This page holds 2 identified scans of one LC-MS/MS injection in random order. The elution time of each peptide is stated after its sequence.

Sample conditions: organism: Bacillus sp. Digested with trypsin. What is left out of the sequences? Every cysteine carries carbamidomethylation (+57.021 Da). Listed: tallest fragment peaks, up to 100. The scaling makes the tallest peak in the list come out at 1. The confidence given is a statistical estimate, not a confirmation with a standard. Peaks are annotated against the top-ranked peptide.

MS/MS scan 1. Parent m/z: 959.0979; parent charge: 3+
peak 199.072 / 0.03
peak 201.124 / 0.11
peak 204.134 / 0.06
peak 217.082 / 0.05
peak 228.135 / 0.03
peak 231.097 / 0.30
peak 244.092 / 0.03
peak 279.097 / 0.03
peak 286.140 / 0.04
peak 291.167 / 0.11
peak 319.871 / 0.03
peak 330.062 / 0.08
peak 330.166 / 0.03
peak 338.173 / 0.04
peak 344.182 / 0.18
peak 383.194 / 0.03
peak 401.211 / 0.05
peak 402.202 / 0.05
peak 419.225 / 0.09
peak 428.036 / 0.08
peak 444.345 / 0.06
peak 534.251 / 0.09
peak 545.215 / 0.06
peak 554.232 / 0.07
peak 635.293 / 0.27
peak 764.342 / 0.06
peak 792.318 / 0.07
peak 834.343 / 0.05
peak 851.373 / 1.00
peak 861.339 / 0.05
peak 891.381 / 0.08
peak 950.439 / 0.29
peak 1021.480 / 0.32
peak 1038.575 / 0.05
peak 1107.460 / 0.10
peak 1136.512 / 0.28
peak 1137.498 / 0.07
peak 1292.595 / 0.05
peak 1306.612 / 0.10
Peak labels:
199.072,internal-DT-H2O
201.124,internal-VT
204.134,y2
217.082,internal-DT
231.097,internal-TE
244.092,internal-DQ
279.097,internal-YD
286.140,internal-DGL
291.167,y3
330.166,internal-TDI
401.211,y4-H2O
402.202,y4-NH3
419.225,y4
534.251,y5
554.232,b10++
635.293,y6
764.342,y7
792.318,b7
834.343,y8-NH3
851.373,y8
891.381,b8
950.439,y9
1021.480,y10
1107.460,b10
1136.512,y11
1306.612,y13
Candidates:
- M(+15.99)KDTEGNVTDIAYDGLDAVSETDQSGK [99%]
RT: 56.7 min

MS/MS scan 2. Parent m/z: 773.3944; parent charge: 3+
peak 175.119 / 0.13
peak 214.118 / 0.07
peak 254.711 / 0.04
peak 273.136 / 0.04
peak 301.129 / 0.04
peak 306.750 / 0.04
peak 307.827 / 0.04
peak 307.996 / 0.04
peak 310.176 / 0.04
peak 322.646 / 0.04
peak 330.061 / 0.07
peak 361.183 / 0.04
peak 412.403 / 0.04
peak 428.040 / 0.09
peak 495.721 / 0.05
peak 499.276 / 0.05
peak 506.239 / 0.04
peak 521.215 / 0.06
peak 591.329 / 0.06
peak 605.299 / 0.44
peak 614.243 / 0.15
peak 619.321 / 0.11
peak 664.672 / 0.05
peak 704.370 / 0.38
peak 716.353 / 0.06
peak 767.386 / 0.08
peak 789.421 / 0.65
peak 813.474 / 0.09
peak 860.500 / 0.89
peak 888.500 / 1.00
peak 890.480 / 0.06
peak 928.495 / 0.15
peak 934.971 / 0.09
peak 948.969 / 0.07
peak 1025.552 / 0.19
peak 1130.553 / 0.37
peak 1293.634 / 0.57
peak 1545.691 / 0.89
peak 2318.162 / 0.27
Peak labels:
273.136,internal-HY-CO
301.129,internal-HY
310.176,y2
506.239,b4
591.329,a5
619.321,b5
767.386,parent-H2O+++
789.421,b7
813.474,y6
860.500,a8
888.500,b8
928.495,y7
1025.552,b9
1130.553,y9
1293.634,y10
2318.162,parent
Candidates:
- REGYIIGVHYSDDRPHLYK [99%]
RT: 41.7 min